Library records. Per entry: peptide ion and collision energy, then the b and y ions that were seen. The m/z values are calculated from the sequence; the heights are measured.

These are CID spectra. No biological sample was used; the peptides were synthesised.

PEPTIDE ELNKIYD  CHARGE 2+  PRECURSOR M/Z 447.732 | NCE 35
1. 134.045/0.36 y1
2. 243.134/0.08 b2
3. 297.108/1.00 y2
4. 326.669/0.04 y5(2+)
5. 381.213/0.09 b6(2+)
6. 410.192/0.34 y3
7. 485.272/0.04 b4
8. 538.287/0.11 y4
9. 598.356/0.11 b5
10. 652.330/0.21 y5
11. 761.419/0.23 b6

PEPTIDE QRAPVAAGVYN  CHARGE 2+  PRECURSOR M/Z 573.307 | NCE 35
1. 285.167/0.08 b2
2. 296.124/0.59 y2
3. 312.185/0.05 b6(2+)
4. 356.204/0.18 b3
5. 376.214/0.05 b8(2+)
6. 395.193/0.07 y3
7. 425.748/0.58 b9(2+)
8. 452.214/0.28 y4
9. 453.257/0.07 b4
10. 507.280/0.88 b10(2+)
11. 509.277/0.10 y10(2+)
12. 523.251/0.23 y5
13. 552.325/0.52 b5
14. 594.288/0.17 y6
15. 623.362/0.22 b6
16. 694.399/0.23 b7
17. 751.421/0.10 b8
18. 790.409/0.05 y8
19. 850.489/1.00 b9
20. 861.446/0.07 y9
21. 1013.553/0.07 b10

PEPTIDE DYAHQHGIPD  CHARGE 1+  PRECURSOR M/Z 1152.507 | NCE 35
1. 487.194/0.03 b4
2. 538.262/0.01 y5
3. 615.252/0.05 b5
4. 752.311/0.07 b6
5. 803.379/0.02 y7
6. 809.333/0.12 b7
7. 874.417/0.01 y8
8. 922.417/1.00 b8
9. 1019.469/0.03 b9
10. 1037.480/0.11 y9

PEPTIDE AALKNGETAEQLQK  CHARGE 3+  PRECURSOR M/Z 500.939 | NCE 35
1. 143.081/0.03 b2
2. 147.113/0.04 y1
3. 256.166/0.09 b3
4. 258.661/0.06 y4(2+)
5. 275.171/0.06 y2
6. 323.182/0.03 y5(2+)
7. 342.687/0.04 b7(2+)
8. 358.701/0.10 y6(2+)
9. 384.261/0.06 b4
10. 388.255/0.06 y3
11. 393.211/0.10 b8(2+)
12. 409.224/0.22 y7(2+)
13. 428.730/0.13 b9(2+)
14. 473.746/0.08 y8(2+)
15. 493.251/0.25 b10(2+)
16. 516.314/0.15 y4
17. 555.325/0.03 b6
18. 557.280/0.08 b11(2+)
19. 559.278/0.03 y10(2+)
20. 613.822/0.12 b12(2+)
21. 623.325/0.54 y11(2+)
22. 645.357/0.39 y5
23. 677.852/0.50 b13(2+)
24. 679.867/1.00 y12(2+)
25. 684.367/0.15 b7
26. 715.386/0.12 y13(2+)
27. 716.394/0.15 y6
28. 785.415/0.05 b8
29. 817.441/0.08 y7
30. 856.452/0.04 b9
31. 1003.505/0.01 y9

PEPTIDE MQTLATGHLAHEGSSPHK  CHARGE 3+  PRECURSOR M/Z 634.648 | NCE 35
1. 260.106/0.09 b2
2. 361.154/0.05 b3
3. 439.709/0.03 y8(2+)
4. 468.257/0.01 y4
5. 474.238/0.02 b4
6. 475.228/0.02 y9(2+)
7. 531.770/0.02 y10(2+)
8. 545.275/0.02 b5
9. 581.295/0.04 b11(2+)
10. 600.299/0.02 y11(2+)
11. 612.310/0.07 y6
12. 628.810/0.14 y12(2+)
13. 646.323/0.02 b6
14. 679.334/0.14 y13(2+)
15. 714.853/0.31 y14(2+)
16. 741.353/0.03 y7
17. 771.395/0.20 y15(2+)
18. 821.918/1.00 y16(2+)
19. 878.411/0.09 y8
20. 885.948/0.07 y17(2+)
21. 949.449/0.02 y9
22. 1024.524/0.01 b10

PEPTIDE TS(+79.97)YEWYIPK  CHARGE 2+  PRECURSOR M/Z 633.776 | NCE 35
1. 244.166/1.00 y2
2. 260.660/0.06 y4(2+)
3. 269.053/0.07 b2
4. 357.250/0.34 y3
5. 418.221/0.02 y6(2+)
6. 432.117/0.07 b3
7. 499.753/0.12 y7(2+)
8. 520.313/0.32 y4
9. 561.159/0.23 b4
10. 583.252/0.04 y8(2+)
11. 706.392/0.28 y5
12. 747.239/0.07 b5
13. 835.435/0.20 y6
14. 910.302/0.06 b6
15. 998.498/0.20 y7
16. 1023.386/0.33 b7
17. 1120.439/0.03 b8

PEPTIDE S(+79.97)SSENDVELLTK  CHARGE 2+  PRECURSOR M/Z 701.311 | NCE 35
1. 248.160/0.54 y2
2. 255.038/0.10 b2
3. 342.070/0.08 b3
4. 361.245/0.60 y3
5. 466.258/0.02 y8(2+)
6. 471.112/0.11 b4
7. 474.329/0.79 y4
8. 530.780/0.06 y9(2+)
9. 574.296/0.29 y10(2+)
10. 585.155/0.17 b5
11. 603.371/1.00 y5
12. 617.812/0.06 y11(2+)
13. 799.251/0.17 b7
14. 817.467/0.31 y7
15. 928.293/0.10 b8
16. 931.509/0.73 y8
17. 1041.377/0.09 b9
18. 1060.552/0.30 y9
19. 1147.584/0.27 y10
20. 1154.461/0.31 b10
21. 1255.509/0.16 b11

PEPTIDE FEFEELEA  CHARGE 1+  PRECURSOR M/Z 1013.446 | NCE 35
1. 424.187/0.04 b3
2. 553.229/0.02 b4
3. 682.272/0.12 b5
4. 737.335/0.06 y6
5. 795.356/0.46 b6
6. 866.378/0.02 y7
7. 924.399/1.00 b7

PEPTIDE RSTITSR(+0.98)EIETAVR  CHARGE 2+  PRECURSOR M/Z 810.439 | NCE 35
1. 244.140/0.02 b2
2. 274.187/0.04 y2
3. 345.224/0.03 y3
4. 402.222/0.04 b7(2+)
5. 446.272/1.00 y4
6. 458.272/0.06 b4
7. 466.743/0.03 b8(2+)
8. 523.285/0.05 b9(2+)
9. 531.283/0.03 y9(2+)
10. 559.320/0.09 b5
11. 575.315/0.05 y5
12. 581.807/0.02 y10(2+)
13. 587.807/0.02 b10(2+)
14. 646.352/0.07 b6
15. 673.849/0.06 b12(2+)
16. 688.399/0.71 y6
17. 688.873/0.65 y12(2+)
18. 723.383/0.07 b13(2+)
19. 732.389/0.04 y13(2+)
20. 803.437/0.44 b7
21. 817.441/0.77 y7
22. 932.480/0.39 b8
23. 974.527/0.02 y8
24. 1045.564/0.07 b9
25. 1061.559/0.04 y9
26. 1162.606/0.11 y10
27. 1174.606/0.48 b10
28. 1275.654/0.07 b11
29. 1346.691/0.07 b12
30. 1376.738/0.04 y12
31. 1445.759/0.24 b13
32. 1463.770/0.08 y13

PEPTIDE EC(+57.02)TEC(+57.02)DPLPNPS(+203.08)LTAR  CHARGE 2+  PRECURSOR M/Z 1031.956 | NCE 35
1. 347.204/0.11 y3
2. 391.128/0.02 b3
3. 460.288/0.08 y4
4. 520.171/0.03 b4
5. 680.201/0.05 b5
6. 795.228/0.38 b6
7. 847.452/0.34 y6
8. 887.420/0.03 y14(2+)
9. 892.281/0.01 b7
10. 961.495/0.04 y7
11. 967.435/0.01 y15(2+)
12. 1005.365/1.00 b8
13. 1058.548/0.69 y8
14. 1102.418/0.03 b9
15. 1171.632/0.01 y9
16. 1216.461/0.47 b10
17. 1268.684/0.37 y10
18. 1313.514/0.01 b11
19. 1383.711/0.13 y11
20. 1543.742/0.05 y12

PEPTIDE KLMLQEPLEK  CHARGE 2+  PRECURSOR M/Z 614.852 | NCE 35
1. 242.186/0.08 b2
2. 276.155/0.07 y2
3. 373.227/0.16 b3
4. 389.239/0.03 y3
5. 420.736/0.02 b7(2+)
6. 428.742/0.01 y7(2+)
7. 486.292/0.81 y4
8. 494.263/0.02 y8(2+)
9. 550.805/0.03 y9(2+)
10. 743.393/0.75 y6
11. 840.465/0.02 b7
12. 856.477/0.49 y7
13. 953.549/0.23 b8
14. 987.518/1.00 y8
15. 1082.591/0.40 b9
16. 1100.602/0.72 y9

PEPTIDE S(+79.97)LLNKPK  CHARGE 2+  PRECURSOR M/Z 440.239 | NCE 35
1. 147.113/0.13 y1
2. 243.655/0.21 y4(2+)
3. 244.166/1.00 y2
4. 281.090/0.20 b2
5. 300.197/0.22 y5(2+)
6. 356.739/0.70 y6(2+)
7. 367.186/0.08 b6(2+)
8. 372.261/0.42 y3
9. 394.174/0.51 b3
10. 486.303/0.95 y4
11. 508.217/0.27 b4
12. 599.388/0.69 y5
13. 636.312/0.23 b5
14. 712.472/0.06 y6
15. 733.364/0.10 b6

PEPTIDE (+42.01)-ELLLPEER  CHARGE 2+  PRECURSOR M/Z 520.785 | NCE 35
1. 175.119/0.04 y1
2. 285.145/0.18 b2
3. 304.162/0.03 y2
4. 378.716/0.05 y6(2+)
5. 398.229/0.37 b3
6. 433.204/0.02 y3
7. 435.258/0.25 y7(2+)
8. 511.313/1.00 b4
9. 530.257/0.96 y4
10. 608.365/0.01 b5
11. 643.341/0.62 y5
12. 756.425/0.13 y6
13. 866.451/0.04 b7
14. 869.509/0.02 y7

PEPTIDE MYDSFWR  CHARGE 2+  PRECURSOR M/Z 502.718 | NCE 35
1. 175.119/0.02 y1
2. 295.111/0.22 b2
3. 361.198/0.06 y2
4. 410.138/0.10 b3
5. 437.198/0.02 y6(2+)
6. 508.267/0.05 y3
7. 595.299/0.17 y4
8. 644.238/0.02 b5
9. 710.326/1.00 y5
10. 830.318/0.02 b6
11. 873.389/0.28 y6